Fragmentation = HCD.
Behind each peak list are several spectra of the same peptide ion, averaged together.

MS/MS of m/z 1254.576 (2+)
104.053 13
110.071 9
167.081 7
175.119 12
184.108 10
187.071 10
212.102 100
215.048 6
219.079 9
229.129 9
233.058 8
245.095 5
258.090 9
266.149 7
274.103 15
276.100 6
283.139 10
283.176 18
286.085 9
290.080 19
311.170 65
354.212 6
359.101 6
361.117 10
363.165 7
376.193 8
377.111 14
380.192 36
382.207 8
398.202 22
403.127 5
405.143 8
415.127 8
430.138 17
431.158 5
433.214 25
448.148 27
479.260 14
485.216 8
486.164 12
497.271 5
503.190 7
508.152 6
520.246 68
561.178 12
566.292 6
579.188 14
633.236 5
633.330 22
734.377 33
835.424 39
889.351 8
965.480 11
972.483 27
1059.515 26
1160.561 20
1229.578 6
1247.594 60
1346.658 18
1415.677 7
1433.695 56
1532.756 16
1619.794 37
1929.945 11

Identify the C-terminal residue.
Arginine (R).

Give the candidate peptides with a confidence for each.
MSGECAPNVSVSVSTSHTTISGGGSR, 99%

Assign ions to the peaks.
Imm-M 104.053
Imm-H 110.071
y1 175.119
int(PN-CO) 184.108
int(GE) 187.071
int(PN) 212.102
int(EC-H2O) 215.048
b2 219.079
int(EC) 233.058
b3-H2O 258.090
int(SGE) 274.103
b3 276.100
int(APN) 283.139
int(GEC) 290.080
int(PNV) 311.170
int(GECA) 361.117
y4 376.193
int(SGEC) 377.111
int(APNV) 382.207
int(PNVS) 398.202
b4 405.143
y5 433.214
int(PNVSV) 497.271
b5 508.152
y6 520.246
b6-H2O 561.178
b6 579.188
y7 633.330
y8 734.377
y9 835.424
b9 889.351
y20^2+ 965.480
y10 972.483
y11 1059.515
y12 1160.561
y13-H2O 1229.578
y13 1247.594
y14 1346.658
y15-H2O 1415.677
y15 1433.695
y16 1532.756
y17 1619.794
y20 1929.945

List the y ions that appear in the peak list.
y1, y4, y5, y6, y7, y8, y9, y10, y11, y12, y13, y14, y15, y16, y17 and y20.

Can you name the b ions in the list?
b2, b3, b4, b5, b6 and b9.

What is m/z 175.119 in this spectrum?
The peak at m/z 175.119 is y1: the last residue (R), charge 1+.